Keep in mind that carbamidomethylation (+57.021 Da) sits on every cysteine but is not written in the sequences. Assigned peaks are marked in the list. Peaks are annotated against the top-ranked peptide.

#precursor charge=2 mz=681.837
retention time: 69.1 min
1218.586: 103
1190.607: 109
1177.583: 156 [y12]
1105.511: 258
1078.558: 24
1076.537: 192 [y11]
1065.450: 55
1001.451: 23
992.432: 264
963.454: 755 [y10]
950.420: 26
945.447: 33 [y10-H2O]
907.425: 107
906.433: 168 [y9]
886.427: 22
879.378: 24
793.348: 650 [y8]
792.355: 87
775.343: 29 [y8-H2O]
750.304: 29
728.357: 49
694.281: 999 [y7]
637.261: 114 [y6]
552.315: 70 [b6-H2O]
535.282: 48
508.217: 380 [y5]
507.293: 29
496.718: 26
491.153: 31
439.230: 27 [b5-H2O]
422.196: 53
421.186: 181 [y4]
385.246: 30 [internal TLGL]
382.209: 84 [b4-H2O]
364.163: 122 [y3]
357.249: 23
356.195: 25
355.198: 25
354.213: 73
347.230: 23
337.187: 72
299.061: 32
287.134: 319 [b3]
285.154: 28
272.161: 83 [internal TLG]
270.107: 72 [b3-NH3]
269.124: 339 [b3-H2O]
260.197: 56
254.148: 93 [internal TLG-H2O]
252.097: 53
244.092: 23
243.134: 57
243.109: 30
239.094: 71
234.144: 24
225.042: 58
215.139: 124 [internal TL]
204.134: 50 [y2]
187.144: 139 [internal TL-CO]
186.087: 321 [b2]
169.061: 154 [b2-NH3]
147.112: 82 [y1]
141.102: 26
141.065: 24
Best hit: GQTLGLVGESGCGK 50% or GQTLGIVGESGCGK 50%
These differ only by I and L, which have the same mass.

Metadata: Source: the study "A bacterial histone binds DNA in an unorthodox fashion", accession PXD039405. Experimental condition: organism: Bdellovibrio bacteriovorus; material: cells; extract: whole cell extract; method: Q Exactive, HCD, 120 min gradient. Proteolysis: trypsin. The method of fragmentation was HCD.